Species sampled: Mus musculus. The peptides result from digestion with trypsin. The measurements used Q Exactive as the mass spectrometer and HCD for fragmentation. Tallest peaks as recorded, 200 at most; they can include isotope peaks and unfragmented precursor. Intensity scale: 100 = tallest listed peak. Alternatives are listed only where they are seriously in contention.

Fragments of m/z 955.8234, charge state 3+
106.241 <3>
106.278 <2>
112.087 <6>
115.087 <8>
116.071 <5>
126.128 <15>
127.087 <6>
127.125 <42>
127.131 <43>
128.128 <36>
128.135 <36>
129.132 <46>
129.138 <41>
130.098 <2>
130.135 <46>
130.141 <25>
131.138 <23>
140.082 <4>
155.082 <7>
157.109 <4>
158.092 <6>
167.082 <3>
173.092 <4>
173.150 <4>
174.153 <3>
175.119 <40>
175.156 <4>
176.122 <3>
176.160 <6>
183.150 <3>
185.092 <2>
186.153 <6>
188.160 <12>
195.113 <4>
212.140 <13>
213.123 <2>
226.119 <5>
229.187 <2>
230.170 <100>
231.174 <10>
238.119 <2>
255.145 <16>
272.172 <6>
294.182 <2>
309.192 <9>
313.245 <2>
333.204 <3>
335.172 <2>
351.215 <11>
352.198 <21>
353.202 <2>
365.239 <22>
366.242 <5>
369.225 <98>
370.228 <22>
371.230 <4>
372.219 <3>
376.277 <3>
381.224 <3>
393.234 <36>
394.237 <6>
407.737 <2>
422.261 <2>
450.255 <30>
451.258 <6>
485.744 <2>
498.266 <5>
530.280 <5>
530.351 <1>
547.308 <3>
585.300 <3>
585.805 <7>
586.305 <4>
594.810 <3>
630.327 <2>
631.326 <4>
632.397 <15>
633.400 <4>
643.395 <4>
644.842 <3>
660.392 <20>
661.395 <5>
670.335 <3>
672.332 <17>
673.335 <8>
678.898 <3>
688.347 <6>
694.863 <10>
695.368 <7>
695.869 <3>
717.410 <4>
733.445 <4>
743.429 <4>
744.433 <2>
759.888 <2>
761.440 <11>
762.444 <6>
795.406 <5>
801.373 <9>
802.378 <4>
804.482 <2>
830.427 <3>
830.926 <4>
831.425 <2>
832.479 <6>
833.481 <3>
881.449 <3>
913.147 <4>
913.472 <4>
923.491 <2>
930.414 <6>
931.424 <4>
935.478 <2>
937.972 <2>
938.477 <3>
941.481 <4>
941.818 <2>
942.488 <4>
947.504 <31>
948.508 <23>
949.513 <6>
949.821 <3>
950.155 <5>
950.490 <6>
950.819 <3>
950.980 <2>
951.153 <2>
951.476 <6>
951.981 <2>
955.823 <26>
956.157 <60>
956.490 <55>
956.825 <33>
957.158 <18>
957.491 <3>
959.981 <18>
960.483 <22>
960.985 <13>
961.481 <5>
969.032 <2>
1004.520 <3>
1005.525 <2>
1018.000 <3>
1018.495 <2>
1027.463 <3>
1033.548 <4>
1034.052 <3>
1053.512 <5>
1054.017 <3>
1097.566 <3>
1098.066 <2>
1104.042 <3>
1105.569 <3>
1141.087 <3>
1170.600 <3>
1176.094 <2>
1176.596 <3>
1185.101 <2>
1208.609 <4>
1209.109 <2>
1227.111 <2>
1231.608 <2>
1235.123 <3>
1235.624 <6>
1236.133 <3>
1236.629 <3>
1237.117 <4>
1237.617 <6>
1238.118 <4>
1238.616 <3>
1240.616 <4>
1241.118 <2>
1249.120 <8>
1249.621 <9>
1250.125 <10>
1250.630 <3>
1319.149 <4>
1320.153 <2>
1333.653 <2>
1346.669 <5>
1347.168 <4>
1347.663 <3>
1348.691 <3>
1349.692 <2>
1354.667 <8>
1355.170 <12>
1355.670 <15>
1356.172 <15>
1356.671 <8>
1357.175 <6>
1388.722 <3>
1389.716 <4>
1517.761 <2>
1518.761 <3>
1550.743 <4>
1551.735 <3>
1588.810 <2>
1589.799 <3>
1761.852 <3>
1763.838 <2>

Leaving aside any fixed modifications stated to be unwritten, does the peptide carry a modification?
Yes, specifically a TMT 6/10/11-plex tag on the N-terminus and a TMT 6/10/11-plex tag on K15.

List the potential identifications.
(+229.16)-YGPLTADGTTAAETK(+229.16)EESSEPPR
Reliability: 0.99

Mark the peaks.
intact tag at 230.170; y3+ at 369.225; precursor+++ 13C at 956.157; precursor+++ 13C2 at 956.490; reporter at 129.132; reporter at 130.135; reporter at 127.131; reporter at 127.125; reporter at 129.138; y1+ at 175.119; reporter at 128.135; b1+ at 393.234; reporter at 128.128; precursor+++ 13C3 at 956.825; b7+ at 947.504; b2+ at 450.255; precursor+++ at 955.823; reporter at 130.141; b7+ 13C at 948.508; reporter at 131.138; y16++ 13C at 960.483; y3+ 13C at 370.228; a1+ at 365.239; y3-NH3+ at 352.198; b4+ at 660.392; y16++ at 959.981; y6+ at 672.332; y2-NH3+ at 255.145; a4+ at 632.397; reporter at 126.128; y16++ 13C2 at 960.985; y3-H2O+ at 351.215; b5+ at 761.440; b20++ 13C2 at 1250.125; y10++ at 694.863; intact tag 13C at 231.174; b20++ 13C at 1249.621; y7+ at 801.373; b20++ at 1249.120; y6+ 13C at 673.335; y10++ 13C at 695.368; int GP at 155.082; b1+ 13C at 394.237; precursor-H2O+++ 13C2 at 950.490; y1-NH3+ at 158.092; int GP-CO at 127.087; y16-NH3++ at 951.476; imm. R-NH3 at 112.087; b6+ at 832.479; b2+ 13C at 451.258; y2+ at 272.172; y8+ at 930.414; b5+ 13C at 762.444; b7+ 13C2 at 949.513; y16++ 13C3 at 961.481; b4+ 13C at 661.395; precursor-H2O+++ 13C at 950.155; a1+ 13C at 366.242; y4+ at 498.266; int TA at 173.092; b5-H2O+ at 743.429; y1-H2O+ at 157.109; y13++ 13C at 830.926; y10+ 13C at 1389.716; b20-NH3++ at 1240.616; y3+ 13C2 at 371.230; a4+ 13C at 633.400; y21++ at 1208.609; y7+ 13C at 802.378; y8+ 13C at 931.424; int PP at 195.113; a5+ at 733.445; y10+ at 1388.722; y1+ 13C at 176.122; precursor-H2O+++ 13C3 at 950.819; y5+ at 585.300; b19-NH3++ 13C at 1176.596; precursor-H2O+++ at 949.821; b12+ at 1348.691; b17++ at 1097.566; b8+ at 1004.520; y10++ 13C2 at 695.869; b20++ 13C3 at 1250.630; b6+ 13C at 833.481; b18++ at 1141.087; b3+ at 547.308; y13++ at 830.427; y11+ 13C at 1518.761; b9+ at 1105.569; b5-H2O+ 13C at 744.433; b20-NH3++ 13C at 1241.118; y16-H2O++ at 950.980; y3-NH3+ 13C at 353.202; b17++ 13C at 1098.066; y11+ at 1517.761; a2+ at 422.261; b12+ 13C at 1349.692; b19-NH3++ at 1176.094; y12+ at 1588.810; y16-NH3++ 13C at 951.981; b8+ 13C at 1005.525; a6+ at 804.482; y13++ 13C2 at 831.425; y21++ 13C at 1209.109

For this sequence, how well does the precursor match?
The calculated value is m/z 955.8221, and the resulting error is +1.3 ppm.